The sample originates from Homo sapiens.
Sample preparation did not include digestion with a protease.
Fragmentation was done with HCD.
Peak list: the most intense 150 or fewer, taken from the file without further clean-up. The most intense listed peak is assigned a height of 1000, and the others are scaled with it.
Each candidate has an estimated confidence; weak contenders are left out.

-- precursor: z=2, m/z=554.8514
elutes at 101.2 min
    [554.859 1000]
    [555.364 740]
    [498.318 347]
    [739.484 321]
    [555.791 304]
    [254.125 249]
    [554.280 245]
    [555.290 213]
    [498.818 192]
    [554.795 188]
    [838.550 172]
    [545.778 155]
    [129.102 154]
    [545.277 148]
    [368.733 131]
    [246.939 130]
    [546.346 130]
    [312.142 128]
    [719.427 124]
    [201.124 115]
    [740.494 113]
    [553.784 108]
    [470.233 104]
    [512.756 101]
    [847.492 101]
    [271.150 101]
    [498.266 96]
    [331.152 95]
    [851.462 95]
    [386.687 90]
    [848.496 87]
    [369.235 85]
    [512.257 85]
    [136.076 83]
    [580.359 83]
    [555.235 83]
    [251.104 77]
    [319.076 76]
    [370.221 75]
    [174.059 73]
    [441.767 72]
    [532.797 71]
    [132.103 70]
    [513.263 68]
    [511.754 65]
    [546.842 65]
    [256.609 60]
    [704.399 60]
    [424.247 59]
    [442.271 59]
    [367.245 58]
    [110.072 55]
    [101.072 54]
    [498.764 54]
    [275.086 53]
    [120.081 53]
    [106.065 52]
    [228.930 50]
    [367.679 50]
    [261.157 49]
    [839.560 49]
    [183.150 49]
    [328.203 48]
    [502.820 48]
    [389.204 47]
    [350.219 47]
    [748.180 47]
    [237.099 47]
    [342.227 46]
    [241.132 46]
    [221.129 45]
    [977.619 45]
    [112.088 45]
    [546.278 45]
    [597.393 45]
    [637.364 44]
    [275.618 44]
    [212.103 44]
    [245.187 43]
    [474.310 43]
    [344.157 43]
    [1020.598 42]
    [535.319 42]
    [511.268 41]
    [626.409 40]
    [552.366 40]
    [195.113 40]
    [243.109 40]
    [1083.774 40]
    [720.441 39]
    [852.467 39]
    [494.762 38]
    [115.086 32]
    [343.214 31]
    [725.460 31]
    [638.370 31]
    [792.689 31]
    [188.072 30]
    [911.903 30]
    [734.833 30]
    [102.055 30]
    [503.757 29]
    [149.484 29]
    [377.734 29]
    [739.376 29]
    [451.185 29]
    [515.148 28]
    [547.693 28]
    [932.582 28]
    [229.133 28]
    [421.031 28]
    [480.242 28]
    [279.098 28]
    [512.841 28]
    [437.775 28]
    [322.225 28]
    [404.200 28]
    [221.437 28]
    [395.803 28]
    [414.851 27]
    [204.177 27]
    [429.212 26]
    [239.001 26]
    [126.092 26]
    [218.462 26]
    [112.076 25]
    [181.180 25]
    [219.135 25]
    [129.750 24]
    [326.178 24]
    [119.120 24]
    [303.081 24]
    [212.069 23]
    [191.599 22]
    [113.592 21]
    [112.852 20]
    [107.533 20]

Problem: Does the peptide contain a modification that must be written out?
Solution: Modifications to report: none.

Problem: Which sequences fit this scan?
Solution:
- NRVPLRQLL - high

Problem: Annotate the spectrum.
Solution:
| m/z | ion |
|---|---|
| 739.48 | y6 |
| 254.13 | b2-NH3 |
| 838.55 | y7 |
| 368.73 | b6++ |
| 546.35 | precursor-NH3++ |
| 719.43 | b6-NH3 |
| 740.49 | y6 iso1 |
| 847.49 | b7-NH3 |
| 271.15 | b2 |
| 848.50 | b7-NH3 iso1 |
| 369.24 | b6++ iso1 |
| 580.36 | b5 |
| 370.22 | b3 |
| 132.10 | y1 |
| 546.84 | precursor-NH3++ iso1 |
| 424.25 | b7-NH3++ |
| 367.25 | internal-PLR |
| 101.07 | imm Q |
| 839.56 | y7 iso1 |
| 342.23 | a3 |
| 112.09 | imm R-NH3 |
| 245.19 | y2 |
| 552.37 | a5 |

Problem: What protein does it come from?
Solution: F-box/LRR-repeat protein 15 (FBXL15, Q9H469), residues 34 to 42.

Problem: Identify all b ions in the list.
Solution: b2, b3, b5 and b6.

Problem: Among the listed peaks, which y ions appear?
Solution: y1, y2, y6 and y7.

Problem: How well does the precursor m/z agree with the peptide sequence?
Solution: The mass error is +0.5 ppm, as the calculated m/z is 554.8511.